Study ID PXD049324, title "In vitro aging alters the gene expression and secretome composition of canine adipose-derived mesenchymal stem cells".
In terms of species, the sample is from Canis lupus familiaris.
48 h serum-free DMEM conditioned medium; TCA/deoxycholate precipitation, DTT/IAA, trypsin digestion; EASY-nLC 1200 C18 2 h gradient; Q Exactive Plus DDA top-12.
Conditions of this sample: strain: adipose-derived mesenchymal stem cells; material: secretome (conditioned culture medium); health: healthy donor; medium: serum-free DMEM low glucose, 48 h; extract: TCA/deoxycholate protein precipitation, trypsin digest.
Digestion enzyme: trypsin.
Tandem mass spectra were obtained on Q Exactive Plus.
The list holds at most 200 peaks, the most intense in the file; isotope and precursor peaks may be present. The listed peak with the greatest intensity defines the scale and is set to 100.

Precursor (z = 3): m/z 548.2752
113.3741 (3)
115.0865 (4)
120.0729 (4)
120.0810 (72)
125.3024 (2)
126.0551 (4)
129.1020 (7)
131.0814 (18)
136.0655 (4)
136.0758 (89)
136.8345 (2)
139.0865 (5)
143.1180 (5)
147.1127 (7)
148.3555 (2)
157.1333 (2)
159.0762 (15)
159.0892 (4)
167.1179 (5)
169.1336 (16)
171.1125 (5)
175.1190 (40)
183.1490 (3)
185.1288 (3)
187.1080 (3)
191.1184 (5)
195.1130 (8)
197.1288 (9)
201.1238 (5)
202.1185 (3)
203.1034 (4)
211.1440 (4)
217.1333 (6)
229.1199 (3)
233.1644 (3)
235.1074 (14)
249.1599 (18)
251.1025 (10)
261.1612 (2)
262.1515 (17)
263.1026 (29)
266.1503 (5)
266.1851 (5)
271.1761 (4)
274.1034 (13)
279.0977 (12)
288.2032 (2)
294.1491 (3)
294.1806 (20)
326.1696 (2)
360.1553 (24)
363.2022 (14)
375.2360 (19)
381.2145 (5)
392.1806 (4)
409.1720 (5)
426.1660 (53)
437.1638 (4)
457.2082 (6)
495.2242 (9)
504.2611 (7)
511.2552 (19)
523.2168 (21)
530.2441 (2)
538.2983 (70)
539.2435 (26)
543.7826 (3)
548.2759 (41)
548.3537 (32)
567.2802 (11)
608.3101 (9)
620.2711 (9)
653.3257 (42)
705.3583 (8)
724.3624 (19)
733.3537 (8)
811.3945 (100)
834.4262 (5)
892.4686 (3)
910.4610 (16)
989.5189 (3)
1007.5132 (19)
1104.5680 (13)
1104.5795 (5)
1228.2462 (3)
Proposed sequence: FDYIPPVSADYLSR
How sure: 0.99
Other candidates: none found
Calculated mass: 1641.8039 Da; Mass error: -0.1 ppm; Matched intensity: 73%; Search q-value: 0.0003; Source protein: Thrombospondin-2 (THBS2, A0A8I3NB75); Organism: Canis lupus; Precursor neutral mass: 1641.804 Da
Explained peaks: 120.0810: F immonium, 131.0814: SA-28 internal, 136.0758: Y immonium, 159.0762: SA internal, 167.1179: PP-28 internal, 169.1336: PV-28 internal, 175.1190: y1, 183.1490: IP-28 internal, 187.1080: VS internal, 195.1130: PP internal, 197.1288: PV internal, 201.1238: LS internal, 211.1440: IP internal, 235.1074: a2, 251.1025: DY-28 internal, 262.1515: y2, 263.1026: b2, 274.1034: SAD internal, 279.0977: DY internal, 294.1806: PPV internal, 375.2360: y3, 381.2145: PPVS internal, 392.1806: DYI internal, 426.1660: b3, 437.1638: SADY internal, 504.2611: y9(2+), 538.2983: y4, 543.7826: y10-18(2+), 548.2759: p(3+), 567.2802: PPVSAD internal, 653.3257: y5, 705.3583: a6, 724.3624: y6, 733.3537: b6, 811.3945: y7, 910.4610: y8, 1007.5132: y9, 1104.5680: y10